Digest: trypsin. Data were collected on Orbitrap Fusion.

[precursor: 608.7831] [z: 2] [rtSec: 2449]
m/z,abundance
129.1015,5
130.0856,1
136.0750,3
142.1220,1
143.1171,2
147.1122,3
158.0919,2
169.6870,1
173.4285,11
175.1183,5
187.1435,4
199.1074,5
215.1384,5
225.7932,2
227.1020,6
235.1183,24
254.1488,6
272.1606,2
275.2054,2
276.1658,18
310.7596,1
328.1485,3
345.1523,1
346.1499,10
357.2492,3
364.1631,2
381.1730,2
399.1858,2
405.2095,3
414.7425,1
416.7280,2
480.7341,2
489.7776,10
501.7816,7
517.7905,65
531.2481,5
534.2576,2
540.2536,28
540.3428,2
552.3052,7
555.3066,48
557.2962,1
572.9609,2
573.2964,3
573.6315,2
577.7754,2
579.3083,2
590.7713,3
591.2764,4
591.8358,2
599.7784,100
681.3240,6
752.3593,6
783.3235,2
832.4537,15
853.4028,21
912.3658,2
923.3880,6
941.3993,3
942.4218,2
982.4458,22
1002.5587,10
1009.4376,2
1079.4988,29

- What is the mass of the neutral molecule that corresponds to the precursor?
  It is 1215.552 Da, since (m/z − 1.00728) × 2 gives that value.

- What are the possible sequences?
  HPETAFEETR
Confidence in the match: very strong

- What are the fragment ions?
  y1+ 175.1183, y2+ 276.1658, y3+ 405.2095, y4+ 534.2576, y5+ 681.3240, y6+ 752.3593, y7+ 853.4028, y8+ 982.4458, y9+ 1079.4988, y9++ 540.2536, b2+ 235.1183, b3+ 364.1631, b8+ 941.3993, y1-NH3+ 158.0919, y9-H2O++ 531.2481, b3-H2O+ 346.1499, b8-H2O+ 923.3880, p-H2O++ 599.7784, internal PE-CO 199.1074, internal PE 227.1020, internal PET 328.1485, internal PETA 399.1858

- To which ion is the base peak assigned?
  That peak, m/z 599.7784, is p-H2O++: the whole peptide after loss of water.